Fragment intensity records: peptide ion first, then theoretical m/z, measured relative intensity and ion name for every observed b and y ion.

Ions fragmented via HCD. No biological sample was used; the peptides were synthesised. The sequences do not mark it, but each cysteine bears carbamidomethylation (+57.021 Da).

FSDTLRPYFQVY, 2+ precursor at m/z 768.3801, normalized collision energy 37
m/z 182.081: 73 = y1
m/z 235.108: 34 = b2
m/z 281.150: 40 = y2
m/z 350.135: 10 = b3
m/z 360.687: 5 = b6++
m/z 409.208: 6 = y3
m/z 451.182: 14 = b4
m/z 490.745: 7 = b8++
m/z 564.266: 17 = b5
m/z 628.309: 3 = b10++
m/z 720.367: 95 = b6
m/z 816.393: 3 = y6
m/z 817.420: 5 = b7
m/z 972.494: 14 = y7
m/z 980.484: 79 = b8
m/z 1085.578: 14 = y8
m/z 1127.552: 100 = b9
m/z 1186.625: 15 = y9
m/z 1255.611: 98 = b10
m/z 1301.652: 17 = y10
m/z 1354.679: 6 = b11
m/z 1388.684: 10 = y11

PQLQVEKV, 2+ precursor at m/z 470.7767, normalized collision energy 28
m/z 118.086: 13 = y1
m/z 226.119: 100 = b2
m/z 246.181: 56 = y2
m/z 339.203: 41 = b3
m/z 358.221: 3 = y6++
m/z 375.224: 20 = y3
m/z 412.237: 3 = b7++
m/z 467.261: 53 = b4
m/z 474.292: 20 = y4
m/z 566.330: 42 = b5
m/z 602.351: 23 = y5
m/z 695.372: 58 = b6
m/z 715.435: 95 = y6
m/z 823.467: 13 = b7
m/z 843.493: 42 = y7

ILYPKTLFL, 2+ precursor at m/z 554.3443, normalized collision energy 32
m/z 132.102: 21 = y1
m/z 227.175: 82 = b2
m/z 279.170: 17 = y2
m/z 359.729: 15 = y6++
m/z 390.239: 3 = b3
m/z 441.260: 4 = y7++
m/z 621.397: 15 = y5
m/z 716.434: 15 = b6
m/z 718.450: 100 = y6
m/z 829.518: 9 = b7
m/z 881.513: 66 = y7
m/z 976.587: 5 = b8
m/z 994.597: 9 = y8

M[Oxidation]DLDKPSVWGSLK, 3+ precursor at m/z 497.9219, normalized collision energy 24
m/z 147.113: 17 = y1
m/z 260.197: 5 = y2
m/z 263.070: 40 = b2
m/z 295.668: 31 = y5++
m/z 345.203: 7 = y6++
m/z 347.229: 5 = y3
m/z 358.668: 5 = b6++
m/z 376.154: 21 = b3
m/z 402.184: 5 = b7++
m/z 404.250: 57 = y4
m/z 437.245: 33 = y8++
m/z 451.718: 7 = b8++
m/z 491.181: 12 = b4
m/z 501.293: 26 = y9++
m/z 544.758: 5 = b9++
m/z 558.806: 76 = y10++
m/z 590.330: 100 = y5
m/z 615.348: 90 = y11++
m/z 619.276: 5 = b5
m/z 672.862: 81 = y12++
m/z 689.398: 12 = y6
m/z 776.430: 12 = y7
m/z 803.360: 7 = b7
m/z 873.483: 43 = y8
m/z 902.429: 10 = b8